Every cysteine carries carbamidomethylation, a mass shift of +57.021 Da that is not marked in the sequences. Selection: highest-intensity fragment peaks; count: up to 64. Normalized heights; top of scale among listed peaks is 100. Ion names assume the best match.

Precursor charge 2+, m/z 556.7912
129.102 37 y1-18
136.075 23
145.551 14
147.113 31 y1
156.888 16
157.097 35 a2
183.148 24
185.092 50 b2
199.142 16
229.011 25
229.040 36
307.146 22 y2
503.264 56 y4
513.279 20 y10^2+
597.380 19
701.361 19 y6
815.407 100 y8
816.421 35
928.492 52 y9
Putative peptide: SPLGGPTPVCK
Match probability: 0.99
Modified residues: only the fixed ones
Monoisotopic mass: 1111.5696 Da
Share of listed intensity explained: 67%
Taxon: Homo sapiens
Order not fixed by the main ion series: P6-T7, P8-V9

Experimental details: Material from Homo sapiens was analysed. Sample details: material: frontal cortex; clinical group: Alzheimer's disease. Enzymatic digestion was performed using trypsin. The measurements used Orbitrap Eclipse as the mass spectrometer and HCD for fragmentation.